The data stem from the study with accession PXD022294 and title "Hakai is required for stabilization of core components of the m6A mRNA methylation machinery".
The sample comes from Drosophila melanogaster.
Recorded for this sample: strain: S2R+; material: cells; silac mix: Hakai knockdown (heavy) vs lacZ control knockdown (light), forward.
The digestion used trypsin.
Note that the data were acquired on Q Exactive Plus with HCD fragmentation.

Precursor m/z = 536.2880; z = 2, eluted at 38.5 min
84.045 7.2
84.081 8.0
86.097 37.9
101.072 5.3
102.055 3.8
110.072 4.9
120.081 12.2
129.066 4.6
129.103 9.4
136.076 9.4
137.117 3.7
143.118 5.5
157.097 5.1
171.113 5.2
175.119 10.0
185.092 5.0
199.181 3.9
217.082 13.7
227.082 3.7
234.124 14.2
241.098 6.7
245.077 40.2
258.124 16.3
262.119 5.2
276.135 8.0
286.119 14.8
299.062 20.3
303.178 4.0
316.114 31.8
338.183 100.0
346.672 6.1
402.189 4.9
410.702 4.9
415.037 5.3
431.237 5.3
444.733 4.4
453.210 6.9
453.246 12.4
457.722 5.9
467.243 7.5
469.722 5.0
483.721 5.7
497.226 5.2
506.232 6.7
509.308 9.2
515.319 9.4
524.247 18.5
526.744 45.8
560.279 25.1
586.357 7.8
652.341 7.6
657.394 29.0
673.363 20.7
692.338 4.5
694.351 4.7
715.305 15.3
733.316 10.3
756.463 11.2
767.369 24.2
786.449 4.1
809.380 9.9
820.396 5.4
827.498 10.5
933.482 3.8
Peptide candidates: {"DEAVAAPVATK": "very high"}
Mods: none | Chemical formula: C46H78N12O17 | Calculated mass: 1070.5608 Da | Explained intensity: 23% | Bond coverage: 5 of 10 | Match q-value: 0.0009 | Species: Drosophila melanogaster | Neutral mass: 1070.561 Da
Interpreted peaks:
* 245.077 = b2
* 316.114 = b3
* 657.394 = y7
* 217.082 = a2
* 756.463 = y8
* 827.498 = y9
* 515.319 = y5
* 129.103 = y1-H2O
* 84.081 = Imm-K-NH3
* 586.357 = y6
* 84.045 = Imm-E-H2O
* 102.055 = Imm-E